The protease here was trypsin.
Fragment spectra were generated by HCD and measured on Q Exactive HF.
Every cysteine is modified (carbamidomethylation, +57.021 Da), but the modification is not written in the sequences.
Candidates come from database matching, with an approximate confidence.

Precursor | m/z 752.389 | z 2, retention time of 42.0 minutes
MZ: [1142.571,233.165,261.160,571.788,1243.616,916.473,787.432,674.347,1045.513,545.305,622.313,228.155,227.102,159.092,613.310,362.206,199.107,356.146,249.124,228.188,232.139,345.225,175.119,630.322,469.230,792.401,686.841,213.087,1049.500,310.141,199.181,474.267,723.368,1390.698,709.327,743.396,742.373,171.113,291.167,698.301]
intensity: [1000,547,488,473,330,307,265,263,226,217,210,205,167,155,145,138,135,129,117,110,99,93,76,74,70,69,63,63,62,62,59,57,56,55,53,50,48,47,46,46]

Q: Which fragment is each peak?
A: 171.11 int(IG), 175.12 y1, 199.11 int(TP), 227.10 int(PE), 232.14 y2, 233.17 a2, 249.12 int(FT), 261.16 b2, 345.23 y3, 356.15 int(PEE), 362.21 b3, 469.23 int(PEEL), 474.27 y4, 545.31 y5, 571.79 y10 2+, 613.31 y11-H2O 2+, 622.31 y11 2+, 674.35 y6, 686.84 y12-H2O 2+, 787.43 y7, 916.47 y8, 1045.51 y9, 1142.57 y10, 1243.62 y11

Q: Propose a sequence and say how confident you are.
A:
1. IFTPEELEAEIGR (high, 99%)

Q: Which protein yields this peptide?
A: Heat shock 70 kDa protein 13 (HSPA13, F6Z4B4), residues 106 to 118; it is shared, with other genes numbering 1.

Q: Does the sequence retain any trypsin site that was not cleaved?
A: The peptide contains none.

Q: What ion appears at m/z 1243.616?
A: m/z 1243.616 corresponds to y11, i.e. the last 11 residues (TPEELEAEIGR), charge 1+.

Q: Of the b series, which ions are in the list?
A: b2 and b3.